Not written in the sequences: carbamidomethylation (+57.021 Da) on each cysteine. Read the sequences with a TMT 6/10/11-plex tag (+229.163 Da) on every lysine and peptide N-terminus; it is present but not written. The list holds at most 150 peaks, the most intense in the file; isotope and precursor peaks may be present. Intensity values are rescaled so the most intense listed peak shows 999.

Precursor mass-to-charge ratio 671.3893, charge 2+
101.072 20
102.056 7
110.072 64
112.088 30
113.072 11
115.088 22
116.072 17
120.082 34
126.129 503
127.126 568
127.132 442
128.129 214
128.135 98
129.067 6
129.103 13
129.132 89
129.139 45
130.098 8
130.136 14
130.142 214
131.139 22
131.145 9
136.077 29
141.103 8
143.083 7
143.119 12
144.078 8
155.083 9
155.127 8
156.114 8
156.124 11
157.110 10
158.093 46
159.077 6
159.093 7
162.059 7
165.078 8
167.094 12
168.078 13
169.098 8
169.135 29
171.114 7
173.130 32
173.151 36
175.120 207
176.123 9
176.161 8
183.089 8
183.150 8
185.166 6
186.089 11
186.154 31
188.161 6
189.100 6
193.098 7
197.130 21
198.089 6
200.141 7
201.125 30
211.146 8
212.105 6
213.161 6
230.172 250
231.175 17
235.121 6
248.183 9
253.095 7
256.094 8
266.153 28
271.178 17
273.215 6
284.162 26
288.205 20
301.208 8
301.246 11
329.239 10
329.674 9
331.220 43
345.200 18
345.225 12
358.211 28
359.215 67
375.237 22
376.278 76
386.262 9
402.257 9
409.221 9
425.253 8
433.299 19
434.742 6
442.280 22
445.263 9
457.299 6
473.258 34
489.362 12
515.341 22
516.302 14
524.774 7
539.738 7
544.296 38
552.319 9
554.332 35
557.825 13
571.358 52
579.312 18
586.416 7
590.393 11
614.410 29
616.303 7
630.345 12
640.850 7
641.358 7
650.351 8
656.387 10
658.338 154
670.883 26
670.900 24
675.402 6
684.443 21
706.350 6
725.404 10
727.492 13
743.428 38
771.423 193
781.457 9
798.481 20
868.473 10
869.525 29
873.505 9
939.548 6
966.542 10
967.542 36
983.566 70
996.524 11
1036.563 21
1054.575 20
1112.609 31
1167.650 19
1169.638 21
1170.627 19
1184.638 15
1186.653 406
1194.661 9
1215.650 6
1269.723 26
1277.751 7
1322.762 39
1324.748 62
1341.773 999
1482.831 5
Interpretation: ENANLPVSLR 0.99
Mods: only the fixed ones | Formula: C55[13C]4H101N16[15N]O18 | Monoisotopic mass: 1340.7615 Da | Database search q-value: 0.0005 | Protein match: Class I SAM-dependent methyltransferase (H16_A2803, Q0K7Y9) | Protein positions: 20-29 | Residues whose order the peaks leave open: none
Marked peaks: {"102.056": "E immonium", "112.088": "R-NH3 immonium", "126.129": "reporter", "127.126": "reporter", "127.132": "reporter", "128.129": "reporter", "128.135": "reporter", "129.132": "reporter", "129.139": "reporter", "130.136": "reporter", "130.142": "reporter", "131.139": "reporter", "131.145": "reporter", "157.110": "y1-H2O", "158.093": "y1-NH3", "175.120": "y1", "176.123": "y1 13C", "230.172": "whole tag", "231.175": "whole tag 13C", "266.153": "internal PVS-H2O", "271.178": "y2-NH3", "284.162": "internal PVS", "288.205": "y2", "331.220": "a1", "358.211": "y3-NH3", "359.215": "b1", "375.237": "y3", "445.263": "a2", "473.258": "b2", "516.302": "a3", "544.296": "b3", "554.332": "y5-NH3", "571.358": "y5", "630.345": "a4", "658.338": "b4", "684.443": "y6", "743.428": "a5", "771.423": "b5", "781.457": "y7-NH3", "798.481": "y7", "868.473": "b6", "869.525": "y8", "939.548": "a7", "966.542": "y9-NH3", "967.542": "b7", "983.566": "y9", "1036.563": "b8-H2O", "1054.575": "b8", "1167.650": "b9", "1341.773": "parent"}

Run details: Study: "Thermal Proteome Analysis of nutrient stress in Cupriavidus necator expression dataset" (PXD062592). The sample analysed here came from Cupriavidus necator H16. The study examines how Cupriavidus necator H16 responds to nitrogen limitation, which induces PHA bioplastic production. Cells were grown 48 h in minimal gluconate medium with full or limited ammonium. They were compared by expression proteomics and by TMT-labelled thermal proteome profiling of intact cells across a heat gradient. Digest: trypsin. Spectrometer: Q Exactive. Fragment m/z values are singly charged equivalents where a charge could be assigned, and as recorded otherwise.